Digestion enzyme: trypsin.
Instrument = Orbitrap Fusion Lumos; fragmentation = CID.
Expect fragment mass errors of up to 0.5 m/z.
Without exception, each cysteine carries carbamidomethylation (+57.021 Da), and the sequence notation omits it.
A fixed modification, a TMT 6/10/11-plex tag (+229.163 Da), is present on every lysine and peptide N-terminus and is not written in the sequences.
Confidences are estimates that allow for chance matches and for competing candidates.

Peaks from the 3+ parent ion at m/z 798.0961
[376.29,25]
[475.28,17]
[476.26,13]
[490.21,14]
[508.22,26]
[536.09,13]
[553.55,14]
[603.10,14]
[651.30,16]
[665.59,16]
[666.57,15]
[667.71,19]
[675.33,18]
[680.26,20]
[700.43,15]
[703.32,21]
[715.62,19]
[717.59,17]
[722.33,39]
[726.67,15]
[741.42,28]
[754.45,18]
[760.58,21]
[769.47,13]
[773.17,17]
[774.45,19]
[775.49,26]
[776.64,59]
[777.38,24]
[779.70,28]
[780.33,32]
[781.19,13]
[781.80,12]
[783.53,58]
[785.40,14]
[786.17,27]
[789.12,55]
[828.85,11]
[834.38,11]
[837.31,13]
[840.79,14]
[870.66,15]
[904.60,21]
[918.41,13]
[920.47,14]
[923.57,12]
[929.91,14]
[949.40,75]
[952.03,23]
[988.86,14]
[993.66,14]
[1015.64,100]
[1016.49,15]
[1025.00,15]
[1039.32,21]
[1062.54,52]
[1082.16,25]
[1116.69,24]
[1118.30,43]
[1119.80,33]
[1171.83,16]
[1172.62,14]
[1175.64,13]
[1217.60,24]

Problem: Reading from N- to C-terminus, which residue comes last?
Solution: Residue: arginine (R).

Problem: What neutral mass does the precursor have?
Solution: M = (m/z − 1.00728) × 3 = 2391.266 Da.

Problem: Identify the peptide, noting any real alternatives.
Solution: DINMMDILTTPSMAKPR 99%

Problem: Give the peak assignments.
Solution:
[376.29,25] [unknown]
[475.28,17] [unknown]
[476.26,13] [unknown]
[490.21,14] [unknown]
[508.22,26] [unknown]
[536.09,13] [unknown]
[553.55,14] [unknown]
[603.10,14] [unknown]
[651.30,16] [unknown]
[665.59,16] [unknown]
[666.57,15] [unknown]
[667.71,19] [unknown]
[675.33,18] [a4]
[680.26,20] [unknown]
[700.43,15] [y4]
[703.32,21] [b4]
[715.62,19] [unknown]
[717.59,17] [unknown]
[722.33,39] [y11++]
[726.67,15] [unknown]
[741.42,28] [unknown]
[754.45,18] [unknown]
[760.58,21] [unknown]
[769.47,13] [unknown]
[773.17,17] [unknown]
[774.45,19] [unknown]
[775.49,26] [unknown]
[776.64,59] [unknown]
[777.38,24] [unknown]
[779.70,28] [unknown]
[780.33,32] [y12++]
[781.19,13] [unknown]
[781.80,12] [unknown]
[783.53,58] [unknown]
[785.40,14] [unknown]
[786.17,27] [unknown]
[789.12,55] [unknown]
[828.85,11] [unknown]
[834.38,11] [b5]
[837.31,13] [unknown]
[840.79,14] [unknown]
[870.66,15] [unknown]
[904.60,21] [unknown]
[918.41,13] [y6]
[920.47,14] [unknown]
[923.57,12] [unknown]
[929.91,14] [unknown]
[949.40,75] [b6]
[952.03,23] [unknown]
[988.86,14] [unknown]
[993.66,14] [unknown]
[1015.64,100] [y7]
[1016.49,15] [y7 13C]
[1025.00,15] [y16++]
[1039.32,21] [unknown]
[1062.54,52] [b7]
[1082.16,25] [unknown]
[1116.69,24] [y8]
[1118.30,43] [unknown]
[1119.80,33] [unknown]
[1171.83,16] [unknown]
[1172.62,14] [unknown]
[1175.64,13] [b8]
[1217.60,24] [y9]

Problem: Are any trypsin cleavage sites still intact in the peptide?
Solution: No.

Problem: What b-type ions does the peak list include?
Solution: b4, b5, b6, b7 and b8.

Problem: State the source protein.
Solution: Serine/threonine-protein kinase greatwall (MASTL, Q96GX5), residues 185 to 201.